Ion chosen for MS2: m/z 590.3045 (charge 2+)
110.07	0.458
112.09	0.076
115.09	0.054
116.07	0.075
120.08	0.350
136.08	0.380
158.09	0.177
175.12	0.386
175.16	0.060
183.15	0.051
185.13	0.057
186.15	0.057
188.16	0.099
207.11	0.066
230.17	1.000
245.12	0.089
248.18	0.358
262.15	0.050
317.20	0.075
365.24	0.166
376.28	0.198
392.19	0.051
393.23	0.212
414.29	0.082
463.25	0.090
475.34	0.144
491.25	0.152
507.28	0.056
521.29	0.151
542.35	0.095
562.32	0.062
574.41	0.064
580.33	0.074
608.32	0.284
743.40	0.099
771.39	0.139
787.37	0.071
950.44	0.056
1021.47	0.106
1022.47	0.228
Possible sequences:
#1 (+229.16)-YQSYFSR: 99%
Modifications: a TMT 6/10/11-plex tag on the N-terminus | Precursor error: +1.8 ppm | Share of listed intensity explained: 58% | Bonds covered: 6 of 6 | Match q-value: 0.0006 | Protein: Deubiquitinase MYSM1 (MYSM1, Q5VVJ2) | Neutral mass: 1178.594 Da | Order not fixed by the main ion series: none
Marked peaks:
110.07	0.458 <?>
112.09	0.076 <R-NH3 immonium>
115.09	0.054 <?>
116.07	0.075 <?>
120.08	0.350 <F immonium>
136.08	0.380 <Y immonium>
158.09	0.177 <y1-NH3>
175.12	0.386 <y1>
175.16	0.060 <?>
183.15	0.051 <?>
185.13	0.057 <?>
186.15	0.057 <?>
188.16	0.099 <?>
207.11	0.066 <?>
230.17	1.000 <whole tag>
245.12	0.089 <y2-NH3>
248.18	0.358 <?>
262.15	0.050 <y2>
317.20	0.075 <?>
365.24	0.166 <a1>
376.28	0.198 <?>
392.19	0.051 <y3-NH3>
393.23	0.212 <b1>
414.29	0.082 <?>
463.25	0.090 <?>
475.34	0.144 <?>
491.25	0.152 <?>
507.28	0.056 <?>
521.29	0.151 <b2>
542.35	0.095 <?>
562.32	0.062 <?>
574.41	0.064 <?>
580.33	0.074 <a3>
608.32	0.284 <b3>
743.40	0.099 <a4>
771.39	0.139 <b4>
787.37	0.071 <y6>
950.44	0.056 <?>
1021.47	0.106 <?>
1022.47	0.228 <?>

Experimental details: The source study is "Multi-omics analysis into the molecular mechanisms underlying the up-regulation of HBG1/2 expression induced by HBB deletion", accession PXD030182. Organism: Homo sapiens. Recorded for this sample: strain: HUDEP2; material: cells; mixed conditions: wild type and HBB knockout. The protein sample was treated with trypsin for digestion. The measurements used LTQ Orbitrap as the mass spectrometer and HCD for fragmentation.